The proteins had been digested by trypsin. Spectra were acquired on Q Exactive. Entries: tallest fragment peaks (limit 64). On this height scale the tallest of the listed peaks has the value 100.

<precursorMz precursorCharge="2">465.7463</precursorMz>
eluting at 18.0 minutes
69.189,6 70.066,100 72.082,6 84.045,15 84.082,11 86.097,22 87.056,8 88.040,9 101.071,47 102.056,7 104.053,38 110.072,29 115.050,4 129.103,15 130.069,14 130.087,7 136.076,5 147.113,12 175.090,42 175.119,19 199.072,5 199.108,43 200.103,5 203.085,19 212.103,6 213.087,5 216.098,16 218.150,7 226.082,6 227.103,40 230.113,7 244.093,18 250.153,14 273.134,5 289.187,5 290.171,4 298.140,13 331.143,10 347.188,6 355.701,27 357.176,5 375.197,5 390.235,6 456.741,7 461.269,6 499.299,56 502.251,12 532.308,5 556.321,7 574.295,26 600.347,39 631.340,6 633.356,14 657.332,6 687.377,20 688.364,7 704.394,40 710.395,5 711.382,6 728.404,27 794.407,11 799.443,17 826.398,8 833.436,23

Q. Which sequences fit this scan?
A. MAQTPVQR (0.98)

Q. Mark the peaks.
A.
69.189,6 [unknown] 70.066,100 [P immonium] 72.082,6 [V immonium] 84.045,15 [Q-NH3 immonium] 84.082,11 [unknown] 86.097,22 [unknown] 87.056,8 [unknown] 88.040,9 [unknown] 101.071,47 [Q immonium] 102.056,7 [unknown] 104.053,38 [M immonium] 110.072,29 [unknown] 115.050,4 [unknown] 129.103,15 [unknown] 130.069,14 [unknown] 130.087,7 [unknown] 136.076,5 [unknown] 147.113,12 [unknown] 175.090,42 [a2] 175.119,19 [y1] 199.072,5 [unknown] 199.108,43 [internal TP] 200.103,5 [internal AQ] 203.085,19 [b2] 212.103,6 [internal QT-H2O] 213.087,5 [unknown] 216.098,16 [unknown] 218.150,7 [unknown] 226.082,6 [unknown] 227.103,40 [unknown] 230.113,7 [internal QT] 244.093,18 [unknown] 250.153,14 [y4++] 273.134,5 [unknown] 289.187,5 [unknown] 290.171,4 [unknown] 298.140,13 [unknown] 331.143,10 [b3] 347.188,6 [unknown] 355.701,27 [y6-H2O++] 357.176,5 [unknown] 375.197,5 [unknown] 390.235,6 [unknown] 456.741,7 [parent-H2O++] 461.269,6 [unknown] 499.299,56 [y4] 502.251,12 [unknown] 532.308,5 [unknown] 556.321,7 [unknown] 574.295,26 [unknown] 600.347,39 [y5] 631.340,6 [unknown] 633.356,14 [unknown] 657.332,6 [unknown] 687.377,20 [unknown] 688.364,7 [unknown] 704.394,40 [unknown] 710.395,5 [y6-H2O] 711.382,6 [y6-NH3] 728.404,27 [y6] 794.407,11 [unknown] 799.443,17 [y7] 826.398,8 [unknown] 833.436,23 [unknown]

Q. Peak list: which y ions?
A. y1, y4, y5, y6 and y7.

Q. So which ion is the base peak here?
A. m/z 70.066, ion P immonium, the immonium ion of proline.

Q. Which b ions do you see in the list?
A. b2 and b3.